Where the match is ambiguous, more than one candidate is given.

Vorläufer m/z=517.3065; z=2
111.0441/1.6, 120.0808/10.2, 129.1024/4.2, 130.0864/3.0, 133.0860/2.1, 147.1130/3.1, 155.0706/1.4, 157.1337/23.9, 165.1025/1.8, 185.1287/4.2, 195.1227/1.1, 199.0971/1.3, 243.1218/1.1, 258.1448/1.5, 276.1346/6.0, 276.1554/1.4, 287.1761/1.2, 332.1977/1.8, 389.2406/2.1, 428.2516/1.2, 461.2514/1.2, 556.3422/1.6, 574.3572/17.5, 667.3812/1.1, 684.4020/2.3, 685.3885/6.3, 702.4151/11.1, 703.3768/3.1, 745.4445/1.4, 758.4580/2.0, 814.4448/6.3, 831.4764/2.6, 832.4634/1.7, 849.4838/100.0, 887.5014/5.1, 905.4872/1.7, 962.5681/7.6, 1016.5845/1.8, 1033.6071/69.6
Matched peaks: 147.1130 [y1], 276.1554 [y2], 389.2406 [y3], 574.3572 [y5], 702.4151 [y6], 849.4838 [y7], 962.5681 [y8], 185.1287 [b2], 332.1977 [b3], 758.4580 [b7], 887.5014 [b8], 129.1024 [y1-H2O], 130.0864 [y1-NH3], 258.1448 [y2-H2O], 556.3422 [y5-H2O], 684.4020 [y6-H2O], 685.3885 [y6-NH3], 831.4764 [y7-H2O], 832.4634 [y7-NH3], 157.1337 [a2], 1033.6071 [p], 276.1346 [int FQ], 428.2516 [int GKLE], 461.2514 [int FQGK], 120.0808 [imm(F)]
Top hit: AIFQGKLEK (0.99)
Modified residues: none | Calculated monoisotopic mass: 1032.5968 Da | Precursor mass error: +1.6 ppm | Share of listed intensity explained: 92% | Cleavages seen: 7 of 8 | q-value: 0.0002 | Source protein: Phospholipid-transporting ATPase VB (ATP10B, O94823) | Taxon: Homo sapiens | Measured neutral mass: 1032.598 Da | Order not fixed by the main ion series: G5-K6

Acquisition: The analysed material came from Homo sapiens. Sample details: material: primary tumor tissue (colon); clinical group: colorectal adenocarcinoma; extract: HLA class I peptides (W6/32 immunoprecipitation). Keep in mind that nobody digested this sample with a protease before measuring it. Data were collected on Orbitrap Ascend.